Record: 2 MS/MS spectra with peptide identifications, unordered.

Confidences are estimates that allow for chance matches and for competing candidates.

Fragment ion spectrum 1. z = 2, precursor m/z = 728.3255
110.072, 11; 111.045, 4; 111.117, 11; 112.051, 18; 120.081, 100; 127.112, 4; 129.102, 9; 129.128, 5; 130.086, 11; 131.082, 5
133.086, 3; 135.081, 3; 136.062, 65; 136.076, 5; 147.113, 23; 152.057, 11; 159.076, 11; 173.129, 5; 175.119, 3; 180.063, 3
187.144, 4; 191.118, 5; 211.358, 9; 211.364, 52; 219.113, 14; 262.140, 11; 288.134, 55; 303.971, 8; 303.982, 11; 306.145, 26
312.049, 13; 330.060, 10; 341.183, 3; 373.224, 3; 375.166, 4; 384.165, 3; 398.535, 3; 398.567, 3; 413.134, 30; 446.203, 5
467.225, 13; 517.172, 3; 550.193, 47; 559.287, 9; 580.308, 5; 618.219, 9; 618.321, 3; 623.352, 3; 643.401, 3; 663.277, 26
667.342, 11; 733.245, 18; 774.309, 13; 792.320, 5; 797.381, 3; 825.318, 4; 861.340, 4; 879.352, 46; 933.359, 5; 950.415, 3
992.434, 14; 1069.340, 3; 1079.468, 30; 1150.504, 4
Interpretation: GTFASLSELHC[Trioxidation]DK (0.90)
Modifications: trioxidation on C11 | Precursor mass error: +1.2 ppm
Ions assigned: 110.072: imm(H) | 120.081: imm(F) | 129.102: y1-H2O | 130.086: y1-NH3 | 131.082: a2 | 147.113: y1 | 159.076: b2 | 191.118: int FA-CO | 219.113: int FA | 262.140: y2 | 288.134: b3-H2O | 306.145: b3 | 413.134: y3 | 446.203: b5-H2O | 467.225: int SELH | 517.172: int LHC[Trioxidation]D | 550.193: y4 | 559.287: b6-H2O | 663.277: y5 | 774.309: y6-H2O | 792.320: y6 | 861.340: y7-H2O | 879.352: y7 | 992.434: y8 | 1079.468: y9 | 1150.504: y10

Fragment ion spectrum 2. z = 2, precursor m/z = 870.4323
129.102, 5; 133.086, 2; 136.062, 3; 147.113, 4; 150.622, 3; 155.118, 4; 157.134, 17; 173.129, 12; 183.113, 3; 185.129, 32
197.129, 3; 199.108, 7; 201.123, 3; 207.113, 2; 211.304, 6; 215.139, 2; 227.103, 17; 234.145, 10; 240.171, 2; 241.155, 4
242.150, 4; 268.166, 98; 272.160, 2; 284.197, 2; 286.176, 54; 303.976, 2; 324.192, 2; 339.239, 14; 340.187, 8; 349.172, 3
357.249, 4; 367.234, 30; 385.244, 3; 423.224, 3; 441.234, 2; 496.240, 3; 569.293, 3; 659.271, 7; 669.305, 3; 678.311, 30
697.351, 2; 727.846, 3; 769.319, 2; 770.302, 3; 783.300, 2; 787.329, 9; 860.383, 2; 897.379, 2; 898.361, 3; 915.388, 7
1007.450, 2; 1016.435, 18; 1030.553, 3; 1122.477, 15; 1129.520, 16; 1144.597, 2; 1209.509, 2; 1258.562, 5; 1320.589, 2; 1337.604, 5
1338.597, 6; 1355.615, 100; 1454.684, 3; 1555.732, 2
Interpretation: ALTVPELTQQM[Dioxidation]FDSK (0.90)
Modifications: dioxidation on M11 | Precursor mass error: +3.0 ppm
Ions assigned: 129.102: y1-H2O | 147.113: y1 | 157.134: a2 | 173.129: int TV-CO | 183.113: int TV-H2O | 185.129: b2 | 197.129: int VP | 199.108: int PE-CO | 201.123: int TV | 215.139: int LT | 227.103: int PE | 234.145: y2 | 268.166: b3-H2O | 286.176: b3 | 340.187: int PEL | 349.172: y3 | 357.249: a4 | 367.234: b4-H2O | 385.244: b4 | 441.234: int PELT | 496.240: y4 | 569.293: int PELTQ | 659.271: y5 | 669.305: y11-H2O++ | 678.311: y11++ | 697.351: int PELTQQ | 727.846: y12++ | 769.319: y6-H2O | 770.302: y6-NH3 | 787.329: y6 | 897.379: y7-H2O | 898.361: y7-NH3 | 915.388: y7 | 1016.435: y8 | 1129.520: y9 | 1258.562: y10 | 1337.604: y11-H2O | 1338.597: y11-NH3 | 1355.615: y11 | 1454.684: y12 | 1555.732: y13

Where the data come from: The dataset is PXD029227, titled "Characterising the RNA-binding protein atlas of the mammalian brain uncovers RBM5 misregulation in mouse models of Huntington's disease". Sample species: Mus musculus. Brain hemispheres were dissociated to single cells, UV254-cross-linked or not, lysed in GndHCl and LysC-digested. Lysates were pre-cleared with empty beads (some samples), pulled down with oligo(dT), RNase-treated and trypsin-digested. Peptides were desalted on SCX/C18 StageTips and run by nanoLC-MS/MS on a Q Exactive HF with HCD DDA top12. Proteins were digested with trypsin. Spectra were acquired by HCD fragmentation.